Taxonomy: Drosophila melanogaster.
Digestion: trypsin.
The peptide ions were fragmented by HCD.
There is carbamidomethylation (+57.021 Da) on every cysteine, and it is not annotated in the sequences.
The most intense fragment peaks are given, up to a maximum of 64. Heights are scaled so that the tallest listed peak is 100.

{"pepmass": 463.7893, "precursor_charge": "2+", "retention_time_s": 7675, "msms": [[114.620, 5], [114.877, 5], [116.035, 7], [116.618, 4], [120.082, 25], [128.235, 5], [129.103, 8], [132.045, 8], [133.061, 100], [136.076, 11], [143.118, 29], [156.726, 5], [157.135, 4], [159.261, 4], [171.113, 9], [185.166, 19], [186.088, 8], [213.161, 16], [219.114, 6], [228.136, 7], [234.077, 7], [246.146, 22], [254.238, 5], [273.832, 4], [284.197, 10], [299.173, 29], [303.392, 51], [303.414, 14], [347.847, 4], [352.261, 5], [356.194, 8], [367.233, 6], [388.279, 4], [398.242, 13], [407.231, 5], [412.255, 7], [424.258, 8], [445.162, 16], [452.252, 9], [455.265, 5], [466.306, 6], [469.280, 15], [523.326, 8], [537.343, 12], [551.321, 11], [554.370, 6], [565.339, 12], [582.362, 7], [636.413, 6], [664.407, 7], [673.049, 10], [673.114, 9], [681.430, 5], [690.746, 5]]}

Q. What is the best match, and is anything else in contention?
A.
#1 GLLNAIVIN [99%]

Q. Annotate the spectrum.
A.
116.04  y1-NH3
133.06  y1
143.12  a2
171.11  b2
228.14  y2-H2O
246.15  y2
284.20  b3
299.17  int(LNA)
398.24  b4
412.26  int(LLNA)
452.25  b5-NH3
469.28  b5
554.37  a6
565.34  b6-NH3
582.36  b6
664.41  b7-NH3
681.43  b7